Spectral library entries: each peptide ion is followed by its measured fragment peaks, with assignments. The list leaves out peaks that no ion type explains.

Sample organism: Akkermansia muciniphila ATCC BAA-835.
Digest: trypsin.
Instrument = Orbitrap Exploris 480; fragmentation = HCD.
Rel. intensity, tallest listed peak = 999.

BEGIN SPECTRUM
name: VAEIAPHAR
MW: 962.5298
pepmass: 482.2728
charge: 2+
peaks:
    mz:102.055; abundance:58; id:Imm-E
    mz:110.071; abundance:40; id:Imm-H
    mz:143.118; abundance:397; id:a2
    mz:171.113; abundance:548; id:b2
    mz:173.092; abundance:52; id:internal AE-CO
    mz:175.119; abundance:118; id:y1
    mz:185.129; abundance:22; id:internal IA
    mz:201.087; abundance:136; id:internal AE
    mz:215.139; abundance:85; id:internal EI-CO
    mz:235.119; abundance:74; id:internal PH
    mz:240.637; abundance:143; id:y4^2+
    mz:243.134; abundance:50; id:internal EI
    mz:246.156; abundance:53; id:y2
    mz:276.156; abundance:84; id:y5^2+
    mz:296.161; abundance:30; id:internal AEI-H2O
    mz:300.155; abundance:385; id:b3
    mz:314.171; abundance:118; id:internal AEI
    mz:332.698; abundance:70; id:y6^2+
    mz:366.187; abundance:28; id:y3-NH3
    mz:383.211; abundance:65; id:y3
    mz:385.206; abundance:49; id:internal AEIA
    mz:388.214; abundance:212; id:y7-H2O^2+
    mz:397.220; abundance:66; id:y7^2+
    mz:413.239; abundance:45; id:b4
    mz:432.738; abundance:115; id:y8^2+
    mz:463.242; abundance:60; id:y4-NH3
    mz:480.267; abundance:999; id:y4
    mz:534.279; abundance:32; id:y5-NH3
    mz:551.304; abundance:879; id:y5
    mz:664.389; abundance:663; id:y6
    mz:775.422; abundance:63; id:y7-H2O
    mz:776.409; abundance:33; id:y7-NH3
    mz:793.431; abundance:736; id:y7
    mz:864.469; abundance:392; id:y8
END SPECTRUM
Certainty: near certain, 99%

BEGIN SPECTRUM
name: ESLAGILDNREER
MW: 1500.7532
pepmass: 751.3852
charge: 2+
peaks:
    mz:102.055; abundance:59; id:a1
    mz:175.119; abundance:362; id:y1
    mz:201.123; abundance:57; id:internal SL
    mz:217.082; abundance:71; id:b2
    mz:304.161; abundance:333; id:y2
    mz:312.155; abundance:109; id:b3-H2O
    mz:330.165; abundance:58; id:b3
    mz:401.208; abundance:55; id:b4
    mz:440.213; abundance:98; id:b5-H2O
    mz:458.225; abundance:50; id:b5
    mz:551.288; abundance:67; id:y9^2+
    mz:553.294; abundance:50; id:b6-H2O
    mz:571.306; abundance:54; id:b6
    mz:586.812; abundance:86; id:y10^2+
    mz:643.340; abundance:62; id:y11^2+
    mz:686.322; abundance:73; id:y5-NH3
    mz:686.861; abundance:292; id:y12^2+
    mz:703.347; abundance:312; id:y5
    mz:742.379; abundance:999; id:prec-H2O^2+
    mz:799.419; abundance:58; id:b8
    mz:801.347; abundance:125; id:y6-NH3
    mz:818.382; abundance:54; id:y6
    mz:914.436; abundance:199; id:y7-NH3
    mz:1027.516; abundance:57; id:y8-NH3
    mz:1069.555; abundance:50; id:b10
    mz:1084.536; abundance:190; id:y9-NH3
    mz:1155.570; abundance:119; id:y10-NH3
    mz:1198.612; abundance:241; id:b11
    mz:1327.654; abundance:164; id:b12
END SPECTRUM
Certainty: near certain, 99%

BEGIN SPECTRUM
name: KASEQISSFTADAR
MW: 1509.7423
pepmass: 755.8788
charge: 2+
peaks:
    mz:101.071; abundance:40; id:Imm-Q
    mz:101.107; abundance:55; id:a1
    mz:175.119; abundance:101; id:y1
    mz:182.128; abundance:43; id:b2-H2O
    mz:200.139; abundance:123; id:b2
    mz:246.156; abundance:999; id:y2
    mz:258.109; abundance:40; id:internal EQ
    mz:287.173; abundance:54; id:b3
    mz:345.138; abundance:93; id:internal SEQ
    mz:361.184; abundance:47; id:y3
    mz:388.220; abundance:30; id:a4
    mz:398.206; abundance:53; id:b4-H2O
    mz:416.213; abundance:83; id:b4
    mz:432.223; abundance:36; id:y4
    mz:458.223; abundance:44; id:internal SEQI
    mz:526.265; abundance:39; id:b5-H2O
    mz:527.246; abundance:94; id:b5-NH3
    mz:533.268; abundance:94; id:y5
    mz:544.273; abundance:90; id:b5
    mz:629.362; abundance:109; id:a6
    mz:639.348; abundance:45; id:b6-H2O
    mz:640.332; abundance:49; id:b6-NH3
    mz:657.356; abundance:214; id:b6
    mz:680.335; abundance:109; id:y6
    mz:744.391; abundance:61; id:b7
    mz:746.872; abundance:240; id:prec-H2O^2+
    mz:747.367; abundance:316; id:prec-NH3^2+
    mz:767.368; abundance:231; id:y7
    mz:831.418; abundance:44; id:b8
    mz:854.400; abundance:963; id:y8
    mz:967.484; abundance:480; id:y9
    mz:978.495; abundance:66; id:b9
    mz:1078.526; abundance:65; id:y10-NH3
    mz:1095.545; abundance:360; id:y10
    mz:1224.586; abundance:155; id:y11
    mz:1247.601; abundance:30; id:b12-H2O
    mz:1248.581; abundance:32; id:b12-NH3
    mz:1265.601; abundance:374; id:b12
    mz:1293.608; abundance:37; id:y12-H2O
    mz:1311.616; abundance:474; id:y12
    mz:1382.653; abundance:290; id:y13
END SPECTRUM
Certainty: near certain, 99%